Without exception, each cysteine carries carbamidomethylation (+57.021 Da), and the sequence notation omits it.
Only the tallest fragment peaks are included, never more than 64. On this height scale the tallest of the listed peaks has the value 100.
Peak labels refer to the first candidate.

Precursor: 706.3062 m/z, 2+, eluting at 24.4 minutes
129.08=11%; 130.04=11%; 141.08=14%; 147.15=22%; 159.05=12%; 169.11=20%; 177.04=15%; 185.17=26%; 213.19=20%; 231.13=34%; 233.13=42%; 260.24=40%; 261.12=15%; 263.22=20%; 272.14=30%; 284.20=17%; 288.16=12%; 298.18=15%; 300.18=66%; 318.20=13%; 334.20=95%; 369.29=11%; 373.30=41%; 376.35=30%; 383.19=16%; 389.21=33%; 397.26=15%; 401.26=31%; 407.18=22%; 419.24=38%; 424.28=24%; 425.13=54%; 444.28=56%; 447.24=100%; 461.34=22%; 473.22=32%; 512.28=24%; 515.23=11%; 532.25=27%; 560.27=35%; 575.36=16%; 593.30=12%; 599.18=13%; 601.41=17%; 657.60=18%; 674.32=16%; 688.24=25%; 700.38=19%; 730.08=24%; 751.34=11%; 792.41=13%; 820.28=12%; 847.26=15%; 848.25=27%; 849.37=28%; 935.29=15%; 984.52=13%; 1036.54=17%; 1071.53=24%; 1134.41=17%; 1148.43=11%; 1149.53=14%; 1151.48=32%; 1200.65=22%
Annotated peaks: 233.13 -> a2; 389.21 -> y3; 1151.48 -> y10; 376.35 -> b3; 147.15 -> y1; 1134.41 -> y10-NH3; 1036.54 -> y9; 935.29 -> y8; 820.28 -> y7; 129.08 -> y1-H2O
Leading candidate: M[Oxidation]LDTDGNEMIEK [90%]
Formula: C56H94N14O24S2 | Monoisotopic mass: 1410.6007 Da | Precursor mass error: -2.0 ppm | Organism: Homo sapiens | Precursor neutral mass: 1410.598 Da

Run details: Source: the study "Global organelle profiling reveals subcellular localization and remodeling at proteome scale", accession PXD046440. Organisms in this study: Homo sapiens and Human coronavirus OC43. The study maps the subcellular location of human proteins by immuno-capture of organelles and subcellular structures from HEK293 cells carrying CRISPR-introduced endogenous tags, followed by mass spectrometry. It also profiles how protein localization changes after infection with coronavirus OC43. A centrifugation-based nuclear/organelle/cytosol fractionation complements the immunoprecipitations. Recorded for this sample: strain: HEK293; material: cells. The digest was prepared with trypsin. The measurements used Orbitrap Fusion Lumos as the mass spectrometer and HCD for fragmentation. Fragment masses are of low resolution, good to about 0.5 m/z.